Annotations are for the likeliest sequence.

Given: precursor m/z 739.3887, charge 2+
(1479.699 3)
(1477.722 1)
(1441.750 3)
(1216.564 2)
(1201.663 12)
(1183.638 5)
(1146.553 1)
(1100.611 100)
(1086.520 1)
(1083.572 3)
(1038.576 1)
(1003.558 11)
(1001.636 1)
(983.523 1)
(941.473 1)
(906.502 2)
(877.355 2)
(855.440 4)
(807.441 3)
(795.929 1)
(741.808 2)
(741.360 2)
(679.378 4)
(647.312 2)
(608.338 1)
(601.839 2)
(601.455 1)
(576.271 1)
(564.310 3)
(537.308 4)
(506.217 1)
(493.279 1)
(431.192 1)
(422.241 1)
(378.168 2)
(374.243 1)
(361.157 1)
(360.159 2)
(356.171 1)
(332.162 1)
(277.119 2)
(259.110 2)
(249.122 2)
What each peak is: 249.122 a2 | 259.110 b2-H2O | 277.119 b2 | 360.159 b3-H2O | 374.243 y3 | 378.168 b3 | 422.241 PPVQ internal | 493.279 PPVQA internal | 537.308 y4 | 608.338 y5 | 679.378 y6 | 807.441 y7 | 906.502 y8 | 941.473 b9 | 1003.558 y9 | 1083.572 y10-NH3 | 1086.520 b10-H2O | 1100.611 y10 | 1183.638 y11-H2O | 1201.663 y11
Top hit: EFTPPVQAAYQKV
Estimated probability: 99%
Modified residues: none | Precursor error: +1.1 ppm | Intensity explained: 80% | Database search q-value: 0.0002 | Termini: one end was not made by the enzyme | Order not shown by the fragments: E1-F2, Q11-V13

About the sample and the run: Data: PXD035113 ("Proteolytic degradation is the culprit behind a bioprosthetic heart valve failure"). Sample from Homo sapiens. Protease for the digest: trypsin. Tandem mass spectra were obtained on maXis.